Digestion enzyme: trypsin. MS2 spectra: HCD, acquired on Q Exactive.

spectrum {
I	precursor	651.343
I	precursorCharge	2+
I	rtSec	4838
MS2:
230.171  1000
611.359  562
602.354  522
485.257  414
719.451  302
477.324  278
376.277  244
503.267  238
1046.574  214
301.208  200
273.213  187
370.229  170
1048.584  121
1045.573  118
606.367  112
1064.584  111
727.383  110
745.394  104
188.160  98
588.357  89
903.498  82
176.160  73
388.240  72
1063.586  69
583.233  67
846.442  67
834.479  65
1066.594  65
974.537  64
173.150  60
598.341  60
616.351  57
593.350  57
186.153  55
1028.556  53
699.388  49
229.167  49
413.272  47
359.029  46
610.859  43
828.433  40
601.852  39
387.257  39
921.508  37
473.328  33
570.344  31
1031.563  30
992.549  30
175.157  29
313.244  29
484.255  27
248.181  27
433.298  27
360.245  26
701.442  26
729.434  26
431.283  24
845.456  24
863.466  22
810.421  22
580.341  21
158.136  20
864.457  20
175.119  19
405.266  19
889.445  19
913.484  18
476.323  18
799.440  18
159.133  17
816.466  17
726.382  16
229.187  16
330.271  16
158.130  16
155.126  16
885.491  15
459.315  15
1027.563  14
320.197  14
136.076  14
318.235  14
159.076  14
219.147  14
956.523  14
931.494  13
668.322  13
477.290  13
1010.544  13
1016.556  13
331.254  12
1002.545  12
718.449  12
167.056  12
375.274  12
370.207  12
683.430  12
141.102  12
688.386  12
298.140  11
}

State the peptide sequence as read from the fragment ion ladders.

With m/z 651.343 and charge 2+, the precursor has a neutral mass of 1300.671 Da.

y-ion ladder, read starting at the C-terminus, from H2O plus a proton (19.018):
y1 376.277: +357.259 = K(+229.16)
y2 477.324: +101.047 = T
y3 606.367: +129.043 = E
y4 719.451: +113.084 = L/I
y5 834.479: +115.028 = D
End of the y ladder to MH+: 467.20 = an unread stretch

Reading the b ions from the N-terminus, with a proton (1.007) as the start:
b1 301.208: +300.201 = A with the terminal +229.16
b? 583.233: +282.025 = an unread stretch

Joining the ladders at b 301.208 and y 834.479: 167.00 = S(+79.97)

Match = [+229.1629]-AS[+79.9663]DLETK[+229.1629], mass (calc.) = 1300.668 Da. Caveat: nothing in these steps tells L from I.

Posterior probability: 99%
Labelled peaks: {"cleaved tag": 230.171, "precursor-H3PO4²⁺": 602.354, "b3-H3PO4": 485.257, "y4": 719.451, "y2": 477.324, "y1": 376.277, "b1": 301.208, "a1": 273.213, "b2-H3PO4": 370.229, "y3": 606.367, "b5-H3PO4": 727.383, "y3-H2O": 588.357, "y6-H3PO4": 903.498, "b3": 583.233, "y5": 834.479, "b4-H3PO4": 598.341, "b6-H3PO4": 828.433, "y4-H2O": 701.442, "y5-H2O": 816.466, "y2-H2O": 459.315}